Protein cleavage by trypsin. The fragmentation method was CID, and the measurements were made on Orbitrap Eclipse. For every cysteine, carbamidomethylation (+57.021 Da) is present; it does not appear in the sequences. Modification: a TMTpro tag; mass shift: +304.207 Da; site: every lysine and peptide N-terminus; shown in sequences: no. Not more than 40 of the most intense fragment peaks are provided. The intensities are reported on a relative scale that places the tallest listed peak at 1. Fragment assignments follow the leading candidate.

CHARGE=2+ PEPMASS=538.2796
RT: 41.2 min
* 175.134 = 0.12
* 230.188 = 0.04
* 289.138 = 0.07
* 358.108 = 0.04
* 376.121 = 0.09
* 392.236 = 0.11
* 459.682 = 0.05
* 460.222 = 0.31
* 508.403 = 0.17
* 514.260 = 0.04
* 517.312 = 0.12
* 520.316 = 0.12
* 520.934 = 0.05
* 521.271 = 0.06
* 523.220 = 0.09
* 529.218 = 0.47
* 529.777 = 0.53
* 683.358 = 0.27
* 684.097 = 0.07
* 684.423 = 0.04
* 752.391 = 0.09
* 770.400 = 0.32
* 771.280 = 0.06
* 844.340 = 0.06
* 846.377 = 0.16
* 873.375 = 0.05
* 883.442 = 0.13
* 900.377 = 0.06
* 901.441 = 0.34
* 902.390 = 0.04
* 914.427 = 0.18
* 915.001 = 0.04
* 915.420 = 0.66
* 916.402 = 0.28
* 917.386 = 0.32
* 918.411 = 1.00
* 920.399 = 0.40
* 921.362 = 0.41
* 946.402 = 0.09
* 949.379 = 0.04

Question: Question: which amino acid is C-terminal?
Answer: R, arginine.

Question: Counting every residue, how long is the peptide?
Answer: Peptide length = 7 residues.

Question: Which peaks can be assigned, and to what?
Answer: 392.24 [b1 +S] | 520.32 [b3 +GA] | 683.36 [b4 +Y] | 770.40 [b5 +S] | 901.44 [b6 +M] | 289.14 [y2-NH3] | 752.39 [b5-H2O] | 883.44 [b6-H2O] | 529.78 [precursor-NH3^2]

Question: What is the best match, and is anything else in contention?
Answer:
- SGAYSMR - high

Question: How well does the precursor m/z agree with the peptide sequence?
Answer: The m/z calculates to 538.2799, so the error is -0.6 ppm.